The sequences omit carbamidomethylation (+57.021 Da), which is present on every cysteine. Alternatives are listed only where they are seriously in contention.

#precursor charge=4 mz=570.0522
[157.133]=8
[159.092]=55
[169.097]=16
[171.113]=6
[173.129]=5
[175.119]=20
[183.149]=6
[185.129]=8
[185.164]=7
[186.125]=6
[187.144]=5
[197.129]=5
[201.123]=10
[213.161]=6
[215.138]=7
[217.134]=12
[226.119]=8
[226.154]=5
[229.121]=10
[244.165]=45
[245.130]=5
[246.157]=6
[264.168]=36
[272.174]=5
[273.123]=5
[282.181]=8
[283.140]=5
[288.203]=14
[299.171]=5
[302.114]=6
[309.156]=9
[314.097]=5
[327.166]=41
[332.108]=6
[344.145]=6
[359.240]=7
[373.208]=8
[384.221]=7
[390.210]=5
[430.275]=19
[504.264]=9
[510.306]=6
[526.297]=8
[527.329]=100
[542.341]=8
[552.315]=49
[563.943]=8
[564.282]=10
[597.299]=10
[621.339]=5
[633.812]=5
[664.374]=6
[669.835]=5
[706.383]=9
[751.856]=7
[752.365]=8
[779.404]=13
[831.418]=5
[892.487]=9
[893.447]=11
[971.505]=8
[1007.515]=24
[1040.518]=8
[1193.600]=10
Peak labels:
* 157.133 = int. AL-CO
* 159.092 = imm. W
* 169.097 = int. PA
* 175.119 = y1
* 185.129 = int. AL
* 187.144 = int. TL-CO
* 197.129 = int. TL-H2O
* 215.138 = int. TL
* 217.134 = b4-NH3^2+
* 246.157 = y2
* 264.168 = y5^2+
* 282.181 = int. LPA
* 302.114 = int. DW
* 314.097 = int. DDT-H2O
* 332.108 = int. DDT
* 344.145 = int. DID
* 359.240 = y3
* 390.210 = b7^2+
* 430.275 = y4
* 504.264 = b9^2+
* 510.306 = y5-NH3
* 527.329 = y5
* 597.299 = b10^2+
* 664.374 = b6
* 779.404 = b7
* 892.487 = b8
* 971.505 = y9
* 1007.515 = b9
* 1193.600 = b10
Proposed peptide: KLHADVDIDWLDDTLPALAR
How sure: firm, 99%
Elemental formula: C102H161N27O32 | Calculated mass: 2276.1801 Da | Matched intensity: 55% | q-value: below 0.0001 | Protein match: Uncharacterized protein (Rmet_1780, Q1LMG7) | Location: 79-98 | Precursor neutral mass: 2276.180 Da

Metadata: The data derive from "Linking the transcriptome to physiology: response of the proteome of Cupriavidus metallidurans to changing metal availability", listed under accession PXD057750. Origin (species): Cupriavidus metallidurans CH34. Cupriavidus metallidurans CH34 and its plasmid-free derivative AE104 were challenged with a toxic metal mix or starved of metals with EDTA and compared with untreated controls. Label-free bottom-up proteomics measured the proteome changes after 3 hours (1.5 cell duplications), in soluble and membrane fractions. Digestion was done with trypsin. Fragmentation: HCD; instrument: Orbitrap Exploris 480.